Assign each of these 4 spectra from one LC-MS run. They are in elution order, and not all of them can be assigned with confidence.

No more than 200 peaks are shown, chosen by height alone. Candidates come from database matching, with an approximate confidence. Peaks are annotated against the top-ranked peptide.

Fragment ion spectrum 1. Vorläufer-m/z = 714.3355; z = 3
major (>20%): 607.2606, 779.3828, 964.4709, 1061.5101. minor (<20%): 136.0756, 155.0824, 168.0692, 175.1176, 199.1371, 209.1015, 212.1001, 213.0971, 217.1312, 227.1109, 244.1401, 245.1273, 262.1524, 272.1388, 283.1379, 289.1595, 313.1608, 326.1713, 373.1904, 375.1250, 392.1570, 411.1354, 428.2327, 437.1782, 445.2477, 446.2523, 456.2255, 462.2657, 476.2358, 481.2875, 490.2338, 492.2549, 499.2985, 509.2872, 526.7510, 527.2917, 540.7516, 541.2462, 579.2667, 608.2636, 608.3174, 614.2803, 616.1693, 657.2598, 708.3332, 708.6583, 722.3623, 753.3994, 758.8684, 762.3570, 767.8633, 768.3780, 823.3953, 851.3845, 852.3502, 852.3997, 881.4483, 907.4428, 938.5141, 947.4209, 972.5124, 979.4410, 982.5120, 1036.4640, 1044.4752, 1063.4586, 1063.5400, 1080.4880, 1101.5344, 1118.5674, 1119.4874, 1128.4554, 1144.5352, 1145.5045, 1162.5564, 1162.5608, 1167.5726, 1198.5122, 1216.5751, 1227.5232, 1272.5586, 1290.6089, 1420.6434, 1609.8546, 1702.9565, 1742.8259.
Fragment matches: y1 = 175.12, y2 = 289.16, y4 = 445.25, y5 = 608.32, y6 = 722.36, y7 = 779.38, y8 = 907.44, y9 = 964.47, y10 = 1061.51, y11 = 1162.56, y12 = 1290.61, y14++ = 767.86, b2 = 244.14, b3 = 411.14, b5 = 607.26, b7 = 851.38, b8 = 979.44, b9 = 1080.49, b9++ = 540.75, y2-NH3 = 272.14, y4-NH3 = 428.23, y7-NH3 = 762.36, y9-NH3 = 947.42, y10-NH3 = 1044.48, y11-H2O = 1144.54, y13-NH3 = 1420.64, y14-H2O++ = 758.87, b2-NH3 = 227.11, b3-H3PO4 = 313.16, b5-H3PO4 = 509.29, b7-H3PO4 = 753.40, b8-H3PO4 = 881.45, b9-H3PO4 = 982.51, b9-NH3 = 1063.46, b11-H2O = 1216.58, a5 = 579.27, parent-H2O+++ = 708.33, parent-NH3+++ = 708.66, int. PG = 155.08, int. PF = 245.13, int. PGQ = 283.14, int. PFQ = 373.19, int. GNYG = 392.16, imm. Y = 136.08, y4 13C = 446.25, b5 13C = 608.26
Shortlist:
1) SRS[Phospho]PVPFQTPGQGNYGVNR, 0.98
PTMs: phosphorylation on S3
Formula: C89H138N29O31P
Bonds covered: 14 of 18

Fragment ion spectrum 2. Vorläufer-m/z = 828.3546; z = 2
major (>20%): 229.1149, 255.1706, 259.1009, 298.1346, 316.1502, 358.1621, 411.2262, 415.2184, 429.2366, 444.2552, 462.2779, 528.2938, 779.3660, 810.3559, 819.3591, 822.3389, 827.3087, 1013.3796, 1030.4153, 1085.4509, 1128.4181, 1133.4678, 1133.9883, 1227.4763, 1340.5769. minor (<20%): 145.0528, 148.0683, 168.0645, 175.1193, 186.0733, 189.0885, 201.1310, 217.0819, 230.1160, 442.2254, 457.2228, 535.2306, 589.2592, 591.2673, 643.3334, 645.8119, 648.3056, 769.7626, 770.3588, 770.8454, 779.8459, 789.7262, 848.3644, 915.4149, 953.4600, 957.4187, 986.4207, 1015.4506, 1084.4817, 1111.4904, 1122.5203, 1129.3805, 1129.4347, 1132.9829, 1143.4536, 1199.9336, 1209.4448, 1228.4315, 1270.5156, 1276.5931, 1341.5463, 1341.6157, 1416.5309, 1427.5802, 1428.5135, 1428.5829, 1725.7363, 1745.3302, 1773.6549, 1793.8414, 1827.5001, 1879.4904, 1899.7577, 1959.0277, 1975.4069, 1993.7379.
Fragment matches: y9 = 1013.38, y10 = 1128.42, y11 = 1227.48, y12 = 1340.58, y13 = 1427.58, y14++ = 770.85, b2 = 229.11, b3 = 316.15, b4 = 429.24, b5 = 528.29, b6 = 643.33, b10 = 1015.45, y4-H3PO4 = 442.23, y9-H3PO4 = 915.41, y10-H3PO4 = 1030.42, y11-H2O = 1209.44, b3-H2O = 298.13, b4-H2O = 411.23, parent-H3PO4++ = 779.37, parent-H2O++ = 819.36, int. SLVD = 415.22, y13 13C = 1428.58
Shortlist:
1) DLSLVDGEGETS[Phospho]PEK, 0.95
PTMs: phosphorylation on S12
Formula: C65H107N16O32P
Bonds covered: 7 of 14

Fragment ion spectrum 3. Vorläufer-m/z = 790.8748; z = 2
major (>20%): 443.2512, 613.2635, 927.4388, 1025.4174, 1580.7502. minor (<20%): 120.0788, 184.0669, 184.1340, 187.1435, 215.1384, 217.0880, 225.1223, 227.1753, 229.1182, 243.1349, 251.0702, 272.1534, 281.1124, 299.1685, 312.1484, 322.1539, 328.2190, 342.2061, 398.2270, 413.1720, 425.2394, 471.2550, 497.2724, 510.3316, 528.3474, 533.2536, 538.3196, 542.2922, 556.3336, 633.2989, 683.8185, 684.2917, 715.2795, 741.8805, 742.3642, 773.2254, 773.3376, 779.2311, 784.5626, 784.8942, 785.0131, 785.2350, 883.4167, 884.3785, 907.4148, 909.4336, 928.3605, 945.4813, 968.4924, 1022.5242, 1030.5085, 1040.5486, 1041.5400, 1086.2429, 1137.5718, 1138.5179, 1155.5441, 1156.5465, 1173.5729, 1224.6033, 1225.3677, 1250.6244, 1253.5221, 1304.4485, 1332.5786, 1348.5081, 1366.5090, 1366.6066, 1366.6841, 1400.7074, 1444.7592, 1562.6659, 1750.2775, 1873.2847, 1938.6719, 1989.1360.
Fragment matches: y5 = 613.26, y6 = 684.29, y8 = 928.36, y9 = 1025.42, y10 = 1138.52, y11 = 1253.52, y12 = 1366.61, y12++ = 683.82, b2 = 215.14, b3 = 328.22, b4 = 443.25, b5 = 556.33, b9 = 968.49, y9-H3PO4 = 927.44, y11-H3PO4 = 1155.54, b4-H2O = 425.24, b5-H2O = 538.32, a2 = 187.14, parent-H3PO4++ = 741.88, parent = 1580.75, int. LL = 227.18, int. LD = 229.12, y11-H3PO4 13C = 1156.55
Shortlist:
1) TLLDLPDEAPTTS[Phospho]K, 0.70
2) TLLDLPDEAPTT[Phospho]SK, 0.15
3) TLLDLPDEAPT[Phospho]TSK, 0.10

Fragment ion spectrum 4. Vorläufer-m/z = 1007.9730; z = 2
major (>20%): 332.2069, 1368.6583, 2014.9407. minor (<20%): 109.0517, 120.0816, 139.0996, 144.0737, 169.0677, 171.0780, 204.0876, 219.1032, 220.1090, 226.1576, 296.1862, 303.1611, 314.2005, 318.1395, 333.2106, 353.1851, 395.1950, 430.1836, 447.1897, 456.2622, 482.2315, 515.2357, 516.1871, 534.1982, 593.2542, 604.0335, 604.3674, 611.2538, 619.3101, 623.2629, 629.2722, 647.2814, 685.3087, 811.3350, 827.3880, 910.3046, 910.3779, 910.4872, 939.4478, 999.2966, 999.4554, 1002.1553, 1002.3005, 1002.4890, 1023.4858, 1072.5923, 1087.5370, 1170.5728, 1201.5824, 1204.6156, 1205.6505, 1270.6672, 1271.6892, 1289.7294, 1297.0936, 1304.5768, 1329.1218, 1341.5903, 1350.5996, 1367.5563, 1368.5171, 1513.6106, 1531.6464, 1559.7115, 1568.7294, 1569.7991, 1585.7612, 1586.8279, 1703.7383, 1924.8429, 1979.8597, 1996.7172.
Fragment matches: y4 = 456.26, y5 = 623.26, y7 = 811.34, y9 = 1023.49, y10 = 1170.57, y12 = 1368.66, b5 = 534.20, b6 = 647.28, b11 = 1204.62, b14 = 1559.71, y10-H3PO4 = 1072.59, y12-H3PO4 = 1270.67, b2-H2O = 171.08, b5-H2O = 516.19, b6-H2O = 629.27, b8-H2O = 827.39, b10-H2O = 1087.54, parent-NH3++ = 999.46, parent = 2014.94, imm. F = 120.08
Shortlist:
1) STEESIPTFLVTSS[Phospho]PPSR, 0.85
PTMs: phosphorylation on S14
Formula: C84H136N21O34P
Bonds covered: 7 of 17

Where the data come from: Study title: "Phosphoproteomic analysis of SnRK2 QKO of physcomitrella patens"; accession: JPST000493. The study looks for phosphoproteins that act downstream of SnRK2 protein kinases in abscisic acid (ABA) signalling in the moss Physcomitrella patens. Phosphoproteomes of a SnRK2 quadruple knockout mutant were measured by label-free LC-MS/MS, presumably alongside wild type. Sample details: organism: Physcomitrella patens. Enzyme used for proteolysis: trypsin. Data acquired on TripleTOF 5600.